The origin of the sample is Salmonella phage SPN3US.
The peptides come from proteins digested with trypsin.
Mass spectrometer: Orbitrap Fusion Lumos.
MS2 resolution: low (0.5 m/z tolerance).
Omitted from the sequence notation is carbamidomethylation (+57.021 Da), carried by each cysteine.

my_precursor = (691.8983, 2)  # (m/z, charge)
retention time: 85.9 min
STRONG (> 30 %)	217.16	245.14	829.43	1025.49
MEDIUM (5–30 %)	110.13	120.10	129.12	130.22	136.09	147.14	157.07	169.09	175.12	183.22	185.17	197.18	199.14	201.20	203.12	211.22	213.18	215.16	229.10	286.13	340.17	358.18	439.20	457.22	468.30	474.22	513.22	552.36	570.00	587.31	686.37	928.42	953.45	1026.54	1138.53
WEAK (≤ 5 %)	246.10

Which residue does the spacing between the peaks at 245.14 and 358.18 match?
Between the peaks lies a gap of 113.04, matching leucine or isoleucine (L/I), for which the residue mass is 113.08.

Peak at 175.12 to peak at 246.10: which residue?
With a residue mass of 71.04, alanine (A) matches the gap of 70.98.

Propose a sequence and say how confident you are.
FPLPVE(me)VIPMAR - 90%

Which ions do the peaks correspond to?
157.07 y1-H2O
175.12 y1
217.16 a2
229.10 y2-NH3
245.14 b2
246.10 y2
340.17 b3-H2O
358.18 b3
457.22 y4-NH3
474.22 y4
513.22 y9^2+
570.00 y10^2+
587.31 y5
686.37 y6
829.43 y7
928.42 y8
1025.49 y9
1026.54 y9 isotope
1138.53 y10

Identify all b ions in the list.
b2 and b3.

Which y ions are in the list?
y1, y2, y4, y5, y6, y7, y8, y9 and y10.